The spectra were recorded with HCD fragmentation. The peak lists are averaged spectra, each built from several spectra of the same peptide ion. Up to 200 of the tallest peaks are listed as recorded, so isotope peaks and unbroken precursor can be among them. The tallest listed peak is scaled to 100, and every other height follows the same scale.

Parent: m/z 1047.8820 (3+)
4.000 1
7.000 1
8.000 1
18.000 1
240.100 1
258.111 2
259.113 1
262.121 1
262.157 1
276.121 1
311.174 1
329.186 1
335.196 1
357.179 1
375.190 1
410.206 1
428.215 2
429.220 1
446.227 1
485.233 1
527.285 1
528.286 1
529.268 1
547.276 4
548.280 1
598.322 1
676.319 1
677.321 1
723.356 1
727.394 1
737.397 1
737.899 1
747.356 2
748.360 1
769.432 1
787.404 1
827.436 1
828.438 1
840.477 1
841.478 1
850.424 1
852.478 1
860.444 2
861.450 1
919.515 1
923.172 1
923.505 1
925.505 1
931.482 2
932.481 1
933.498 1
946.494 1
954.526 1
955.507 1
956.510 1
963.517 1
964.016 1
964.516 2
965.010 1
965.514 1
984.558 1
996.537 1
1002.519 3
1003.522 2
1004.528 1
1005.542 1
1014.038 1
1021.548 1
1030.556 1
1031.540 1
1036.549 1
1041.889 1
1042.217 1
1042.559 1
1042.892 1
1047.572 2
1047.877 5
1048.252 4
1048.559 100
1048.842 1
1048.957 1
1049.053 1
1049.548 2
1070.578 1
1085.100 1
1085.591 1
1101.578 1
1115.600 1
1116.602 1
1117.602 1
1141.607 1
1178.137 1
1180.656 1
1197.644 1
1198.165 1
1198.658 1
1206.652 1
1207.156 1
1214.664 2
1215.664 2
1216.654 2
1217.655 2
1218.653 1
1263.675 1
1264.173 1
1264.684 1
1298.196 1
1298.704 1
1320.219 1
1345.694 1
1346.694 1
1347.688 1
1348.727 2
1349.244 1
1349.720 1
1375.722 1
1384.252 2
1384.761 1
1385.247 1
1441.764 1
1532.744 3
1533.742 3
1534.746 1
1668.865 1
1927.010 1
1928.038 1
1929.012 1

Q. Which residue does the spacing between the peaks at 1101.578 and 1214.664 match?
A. Subtraction gives 113.086, which matches the residue mass of leucine or isoleucine (L/I) (113.084).

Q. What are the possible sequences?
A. SSTVAGLNGWKIPELN[+0.9840]KETLAAIAEPDSTK
How sure: 0.98

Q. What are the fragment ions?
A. 258.111 -> b3-H2O, 259.113 -> b3-H2O isotope, 276.121 -> b3, 329.186 -> TVAG internal, 335.196 -> y3, 357.179 -> b4-H2O, 375.190 -> b4, 428.215 -> b5-H2O, 429.220 -> b5-H2O isotope, 446.227 -> b5, 485.233 -> b6-H2O, 529.268 -> y5-H2O, 547.276 -> y5, 548.280 -> y5 isotope, 598.322 -> b7-H2O, 676.319 -> y6, 677.321 -> y6 isotope, 737.397 -> y14++, 737.899 -> y14++ isotope, 747.356 -> y7, 748.360 -> y7 isotope, 787.404 -> b9, 860.444 -> y8, 861.450 -> y8 isotope, 931.482 -> y9, 932.481 -> y9 isotope, 933.498 -> y9 2nd isotope, 954.526 -> b18-H2O++, 955.507 -> y18-H2O++, 963.517 -> b18++, 964.016 -> b18++ isotope, 964.516 -> y18++, 965.010 -> y18++ isotope, 965.514 -> y18++ 2nd isotope, 1002.519 -> y10, 1003.522 -> y10 isotope, 1004.528 -> y10 2nd isotope, 1005.542 -> y10 3rd isotope, 1014.038 -> b19++, 1041.889 -> precursor-H2O+++, 1042.217 -> precursor-H2O+++ isotope, 1042.559 -> precursor-H2O+++ 2nd isotope, 1042.892 -> precursor-H2O+++ 3rd isotope, 1047.877 -> precursor+++, 1070.578 -> b20++, 1085.100 -> y20++, 1085.591 -> y20++ isotope, 1101.578 -> b11, 1115.600 -> y11, 1116.602 -> y11 isotope, 1117.602 -> y11 2nd isotope, 1141.607 -> b22++, 1178.137 -> y21++, 1197.644 -> b12-NH3, 1198.165 -> b23++, 1198.658 -> y12-H2O, 1206.652 -> y22++, 1207.156 -> y22++ isotope, 1214.664 -> b12, 1215.664 -> b12 isotope, 1216.654 -> b12 2nd isotope, 1217.655 -> b12 3rd isotope, 1263.675 -> y23++, 1264.173 -> y23++ isotope, 1264.684 -> y23++ 2nd isotope, 1298.196 -> b25++, 1298.704 -> b25++ isotope, 1320.219 -> y24++, 1345.694 -> y13, 1346.694 -> y13 isotope, 1347.688 -> y13 2nd isotope, 1348.727 -> y25++, 1349.244 -> y25++ isotope, 1375.722 -> y26-NH3++, 1384.252 -> y26++, 1384.761 -> y26++ isotope, 1385.247 -> y26++ 2nd isotope, 1668.865 -> b16, 1928.038 -> y18, 1929.012 -> y18 isotope

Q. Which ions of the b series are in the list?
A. b3, b4, b5, b9, b11, b12, b16, b18, b19, b20, b22, b23 and b25.

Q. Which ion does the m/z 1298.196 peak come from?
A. The identity of the m/z 1298.196 peak is b25++: the first 25 residues (SSTVAGLNGWKIPELNKETLAAIAE), charge 2+.

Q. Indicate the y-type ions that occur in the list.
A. y3, y5, y6, y7, y8, y9, y10, y11, y13, y14, y18, y20, y21, y22, y23, y24, y25 and y26.